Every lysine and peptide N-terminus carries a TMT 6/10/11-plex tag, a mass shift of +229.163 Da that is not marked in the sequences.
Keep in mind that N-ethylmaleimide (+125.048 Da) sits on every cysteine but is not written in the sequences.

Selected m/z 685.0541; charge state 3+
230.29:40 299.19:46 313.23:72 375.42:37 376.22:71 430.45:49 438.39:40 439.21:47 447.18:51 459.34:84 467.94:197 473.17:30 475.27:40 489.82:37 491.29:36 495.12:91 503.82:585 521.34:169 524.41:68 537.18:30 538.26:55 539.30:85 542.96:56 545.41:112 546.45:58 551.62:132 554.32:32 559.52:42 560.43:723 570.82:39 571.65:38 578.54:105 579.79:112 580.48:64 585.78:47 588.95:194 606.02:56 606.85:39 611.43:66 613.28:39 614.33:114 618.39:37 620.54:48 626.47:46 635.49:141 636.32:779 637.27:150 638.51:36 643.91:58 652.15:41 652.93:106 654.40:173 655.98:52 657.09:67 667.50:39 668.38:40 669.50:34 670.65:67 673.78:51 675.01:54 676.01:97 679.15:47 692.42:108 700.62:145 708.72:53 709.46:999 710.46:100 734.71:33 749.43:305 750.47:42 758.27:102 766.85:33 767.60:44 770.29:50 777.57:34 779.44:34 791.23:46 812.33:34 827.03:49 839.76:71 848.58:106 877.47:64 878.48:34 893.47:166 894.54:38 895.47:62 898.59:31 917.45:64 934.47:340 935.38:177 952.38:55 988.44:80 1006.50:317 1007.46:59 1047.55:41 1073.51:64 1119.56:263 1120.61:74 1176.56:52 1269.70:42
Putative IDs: no reliable match

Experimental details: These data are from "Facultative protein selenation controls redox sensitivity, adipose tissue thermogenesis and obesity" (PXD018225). This one is from Mus musculus. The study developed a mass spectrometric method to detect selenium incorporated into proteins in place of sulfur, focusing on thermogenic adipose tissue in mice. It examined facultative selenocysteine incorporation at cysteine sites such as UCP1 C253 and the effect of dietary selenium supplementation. Proteins were cut into peptides with trypsin. Spectra were acquired by CID fragmentation; the instrument was LTQ Orbitrap Velos. The fragment scans are low resolution (about ±0.5 m/z).